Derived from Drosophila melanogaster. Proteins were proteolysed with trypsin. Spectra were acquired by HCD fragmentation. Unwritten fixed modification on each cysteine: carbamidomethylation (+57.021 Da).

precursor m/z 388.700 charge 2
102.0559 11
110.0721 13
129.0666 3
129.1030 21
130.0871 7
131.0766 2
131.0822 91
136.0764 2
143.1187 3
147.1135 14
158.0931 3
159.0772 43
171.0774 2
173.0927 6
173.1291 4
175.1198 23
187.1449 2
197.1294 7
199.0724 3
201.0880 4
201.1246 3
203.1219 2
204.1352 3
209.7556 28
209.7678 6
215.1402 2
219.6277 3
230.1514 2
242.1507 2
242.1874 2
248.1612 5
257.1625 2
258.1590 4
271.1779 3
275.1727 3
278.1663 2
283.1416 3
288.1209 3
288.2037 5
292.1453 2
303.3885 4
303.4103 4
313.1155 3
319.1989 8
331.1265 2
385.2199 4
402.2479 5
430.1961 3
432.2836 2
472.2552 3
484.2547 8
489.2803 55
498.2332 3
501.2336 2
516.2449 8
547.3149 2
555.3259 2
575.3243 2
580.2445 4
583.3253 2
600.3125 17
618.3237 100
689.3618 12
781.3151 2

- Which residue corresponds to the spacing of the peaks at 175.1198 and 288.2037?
  They sit 113.0839 apart, and that matches leucine or isoleucine (L/I) (residue mass 113.0841).

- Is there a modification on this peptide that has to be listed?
  None to report.

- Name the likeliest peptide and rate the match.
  {"SAESNLR": "99%"}

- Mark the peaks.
  imm(E) at 102.0559, a2 at 131.0822, y1-NH3 at 158.0931, b2 at 159.0772, AE-CO internal at 173.0927, y1 at 175.1198, AE internal at 201.0880, y2-NH3 at 271.1779, b3 at 288.1209, y2 at 288.2037, ESN-H2O internal at 313.1155, ESN internal at 331.1265, y3-NH3 at 385.2199, y3 at 402.2479, y4-NH3 at 472.2552, y4 at 489.2803, y5-H2O at 600.3125, y5 at 618.3237, y6 at 689.3618